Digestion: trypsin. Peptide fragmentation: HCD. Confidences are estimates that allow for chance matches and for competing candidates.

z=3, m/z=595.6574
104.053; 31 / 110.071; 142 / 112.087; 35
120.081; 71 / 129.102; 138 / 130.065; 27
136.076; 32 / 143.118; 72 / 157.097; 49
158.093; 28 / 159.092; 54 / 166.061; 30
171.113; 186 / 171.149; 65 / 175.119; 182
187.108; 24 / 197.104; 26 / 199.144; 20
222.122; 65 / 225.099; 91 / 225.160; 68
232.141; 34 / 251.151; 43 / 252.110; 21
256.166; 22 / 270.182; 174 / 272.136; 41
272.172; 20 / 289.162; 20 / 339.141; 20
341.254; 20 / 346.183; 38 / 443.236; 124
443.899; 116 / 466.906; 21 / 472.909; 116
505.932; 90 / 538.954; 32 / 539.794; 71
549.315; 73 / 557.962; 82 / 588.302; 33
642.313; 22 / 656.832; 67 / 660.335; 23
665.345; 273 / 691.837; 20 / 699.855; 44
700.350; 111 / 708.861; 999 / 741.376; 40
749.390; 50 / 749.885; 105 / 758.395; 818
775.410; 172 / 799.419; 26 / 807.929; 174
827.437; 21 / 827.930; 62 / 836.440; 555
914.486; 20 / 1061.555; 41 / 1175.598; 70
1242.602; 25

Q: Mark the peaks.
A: y(1) +R at 175.119, y(2) +N at 289.162, y(4) +FI at 549.315, y(6) +PE at 775.410, y(8)++ +FR at 539.794, y(10)++ +HN at 665.345, y(11)++ +S at 708.861, y(12)++ +V at 758.395, y(12)+++ at 505.932, y(13)++ +V at 807.929, y(13)+++ at 538.954, y(14)++ +G at 836.440, y(14)+++ at 557.962, b(2) +LG at 171.113, b(3) +V at 270.182, y(1)-NH3 at 158.093, y(2)-NH3 at 272.136, y(7)-NH3 at 914.486, y(8)-NH3 at 1061.555, y(9)-NH3 at 1175.598, y(9)-NH3++ at 588.302, y(10)-NH3++ at 656.832, y(11)-H2O++ at 699.855, y(11)-NH3++ at 700.350, y(12)-H2O++ at 749.390, y(12)-NH3++ at 749.885, y(13)-NH3++ at 799.419, y(14)-H2O++ at 827.437, y(14)-NH3++ at 827.930, a(2) at 143.118, GV-CO internal at 129.102, GV internal at 157.097, VV-CO internal at 171.149, VS internal at 187.108, SH-CO internal at 197.104, VV internal at 199.144, SH internal at 225.099, HN internal at 252.110, GVV internal at 256.166, SHN internal at 339.141, imm(H) at 110.071, imm(R-NH3) at 112.087, imm(F) at 120.081

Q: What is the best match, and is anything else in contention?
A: LGVVSHNFRPEFINR, probability 99%